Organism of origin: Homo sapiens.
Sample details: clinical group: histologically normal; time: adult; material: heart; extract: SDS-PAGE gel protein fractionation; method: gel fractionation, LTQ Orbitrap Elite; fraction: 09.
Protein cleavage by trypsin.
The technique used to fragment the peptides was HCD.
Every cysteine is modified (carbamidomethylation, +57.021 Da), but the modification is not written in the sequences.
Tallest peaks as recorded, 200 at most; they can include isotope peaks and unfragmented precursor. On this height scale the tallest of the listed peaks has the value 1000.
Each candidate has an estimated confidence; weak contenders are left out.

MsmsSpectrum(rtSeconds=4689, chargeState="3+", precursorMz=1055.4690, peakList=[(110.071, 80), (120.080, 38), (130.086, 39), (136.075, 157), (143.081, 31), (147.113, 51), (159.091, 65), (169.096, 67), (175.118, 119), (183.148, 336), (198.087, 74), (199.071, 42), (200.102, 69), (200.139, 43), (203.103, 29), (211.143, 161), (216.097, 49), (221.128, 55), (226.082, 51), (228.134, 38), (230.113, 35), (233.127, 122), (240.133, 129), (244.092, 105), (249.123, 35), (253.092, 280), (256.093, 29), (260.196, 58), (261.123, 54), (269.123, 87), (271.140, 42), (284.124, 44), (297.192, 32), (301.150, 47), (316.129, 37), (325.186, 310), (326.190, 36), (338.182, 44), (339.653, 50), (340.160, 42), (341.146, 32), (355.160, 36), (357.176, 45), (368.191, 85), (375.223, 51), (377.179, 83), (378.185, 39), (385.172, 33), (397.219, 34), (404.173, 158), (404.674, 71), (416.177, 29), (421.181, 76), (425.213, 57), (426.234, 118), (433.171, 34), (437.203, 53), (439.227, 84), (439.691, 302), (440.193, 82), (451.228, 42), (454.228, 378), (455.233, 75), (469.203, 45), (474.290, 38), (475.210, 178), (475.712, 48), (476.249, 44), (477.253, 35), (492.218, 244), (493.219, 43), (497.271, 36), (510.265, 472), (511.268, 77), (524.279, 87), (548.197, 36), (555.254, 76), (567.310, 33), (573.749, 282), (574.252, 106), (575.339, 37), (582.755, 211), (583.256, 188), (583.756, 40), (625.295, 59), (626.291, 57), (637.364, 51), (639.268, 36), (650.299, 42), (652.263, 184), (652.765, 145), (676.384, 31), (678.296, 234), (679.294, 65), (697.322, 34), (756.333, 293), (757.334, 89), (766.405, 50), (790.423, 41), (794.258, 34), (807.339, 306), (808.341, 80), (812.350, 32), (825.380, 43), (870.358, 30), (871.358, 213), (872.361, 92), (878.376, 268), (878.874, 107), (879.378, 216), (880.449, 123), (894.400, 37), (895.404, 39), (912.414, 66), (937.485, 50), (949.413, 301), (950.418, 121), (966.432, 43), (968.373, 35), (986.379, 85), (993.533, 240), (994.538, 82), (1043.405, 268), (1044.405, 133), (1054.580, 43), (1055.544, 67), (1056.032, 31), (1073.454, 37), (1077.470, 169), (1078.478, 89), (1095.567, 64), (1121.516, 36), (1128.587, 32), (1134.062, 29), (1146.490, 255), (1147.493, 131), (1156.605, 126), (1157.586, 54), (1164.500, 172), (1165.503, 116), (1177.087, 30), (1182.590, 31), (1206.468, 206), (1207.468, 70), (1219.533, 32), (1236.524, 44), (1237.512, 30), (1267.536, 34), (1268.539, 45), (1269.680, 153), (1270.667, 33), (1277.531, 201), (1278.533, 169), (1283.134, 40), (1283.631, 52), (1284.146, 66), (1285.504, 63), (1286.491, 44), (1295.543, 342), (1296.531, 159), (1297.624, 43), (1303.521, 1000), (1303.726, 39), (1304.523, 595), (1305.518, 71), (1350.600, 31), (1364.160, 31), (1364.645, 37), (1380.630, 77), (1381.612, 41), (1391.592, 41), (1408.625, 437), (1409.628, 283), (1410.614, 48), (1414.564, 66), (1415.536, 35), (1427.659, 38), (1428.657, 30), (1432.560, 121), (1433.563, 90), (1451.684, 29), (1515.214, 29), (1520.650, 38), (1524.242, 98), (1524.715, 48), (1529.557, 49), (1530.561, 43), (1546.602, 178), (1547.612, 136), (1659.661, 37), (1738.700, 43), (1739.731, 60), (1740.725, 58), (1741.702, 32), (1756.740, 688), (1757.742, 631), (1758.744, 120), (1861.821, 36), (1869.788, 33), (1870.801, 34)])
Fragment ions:
175.118 y1
338.182 y2
439.227 y3
510.265 y4
625.295 y5
756.333 y6
871.358 y7
986.379 y8
1043.405 y9
1206.468 y10
1303.521 y11
652.263 y11++
1432.560 y12
1546.602 y13
1756.740 y15
253.092 b2
421.181 b4
492.218 b5
678.296 b6
339.653 b6++
807.339 b7
404.173 b7++
878.376 b8
439.691 b8++
949.413 b9
475.210 b9++
1077.470 b10
1164.500 b11
582.755 b11++
1295.543 b12
1408.625 b13
968.373 y8-H2O
1285.504 y11-H2O
1286.491 y11-NH3
1414.564 y12-H2O
1415.536 y12-NH3
870.358 y15-NH3++
1146.490 b11-H2O
573.749 b11-H2O++
1277.531 b12-H2O
639.268 b12-H2O++
1391.592 b13-NH3
650.299 a6
1380.630 a13
143.081 AA internal
169.096 PA internal
183.148 IP-CO internal
198.087 QS-H2O internal
200.102 AQ internal
200.139 IN-CO internal
211.143 IP internal
216.097 QS internal
226.082 NE-H2O internal
228.134 IN internal
233.127 PY-CO internal
240.133 PAA internal
244.092 NE internal
261.123 PY internal
271.140 AAQ internal
284.124 DPA internal
316.129 WE internal
325.186 PIN internal
341.146 NEP internal
355.160 DPAA internal
357.176 INE internal
433.171 PYGD internal
454.228 PINE internal
548.197 PYGDD internal
555.254 PAAWE internal
626.291 PAAWEA internal
110.071 immonium H
136.075 immonium Y
159.091 immonium W
326.190 PIN internal isotope
404.674 b7++ isotope
440.193 b8++ isotope
455.233 PINE internal isotope
475.712 b9++ isotope
493.219 b5 isotope
511.268 y4 isotope
574.252 b11-H2O++ isotope
583.256 b11++ isotope
583.756 b11++ 2nd isotope
652.765 y11++ isotope
679.294 b6 isotope
757.334 y6 isotope
808.341 b7 isotope
872.361 y7 isotope
879.378 b8 isotope
950.418 b9 isotope
1044.405 y9 isotope
1078.478 b10 isotope
1147.493 b11-H2O isotope
1165.503 b11 isotope
1207.468 y10 isotope
1278.533 b12-H2O isotope
1304.523 y11 isotope
1305.518 y11 2nd isotope
1409.628 b13 isotope
1433.563 y12 isotope
1547.612 y13 isotope
1757.742 y15 isotope
1758.744 y15 2nd isotope
Leading candidate: HDPAAWEAAQSMIPINEPYGDDMDATYR [99%]
PTMs: none; Mass error: +6.3 ppm; Protein's organism: Homo sapiens; Measured neutral mass: 3163.385 Da